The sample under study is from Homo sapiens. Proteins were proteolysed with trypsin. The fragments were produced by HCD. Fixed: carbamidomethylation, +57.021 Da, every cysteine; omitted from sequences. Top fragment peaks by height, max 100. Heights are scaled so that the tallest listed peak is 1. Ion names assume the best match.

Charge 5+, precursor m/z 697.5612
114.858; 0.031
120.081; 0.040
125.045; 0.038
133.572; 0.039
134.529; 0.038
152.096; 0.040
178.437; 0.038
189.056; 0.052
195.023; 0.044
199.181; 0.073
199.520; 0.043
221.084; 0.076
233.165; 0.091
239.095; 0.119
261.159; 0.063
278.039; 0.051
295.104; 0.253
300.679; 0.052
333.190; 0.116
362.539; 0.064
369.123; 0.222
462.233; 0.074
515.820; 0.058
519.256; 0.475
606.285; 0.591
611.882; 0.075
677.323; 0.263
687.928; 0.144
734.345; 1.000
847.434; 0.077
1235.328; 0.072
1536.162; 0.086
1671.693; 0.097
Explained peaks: 333.19 is y(3) +TGR, 462.23 is y(4) +E, 519.26 is y(5) +G, 606.29 is y(6) +S, 677.32 is y(7) +A, 734.35 is y(8) +G, 847.43 is y(9) +L, 233.17 is int. FI-CO, 261.16 is int. FI, 120.08 is imm F
First choice: [Carbamyl]-AETEALSKLREDFRMQNKSVFILGASGETGR
Conf.: possible, 60%
Not ruled out: none in contention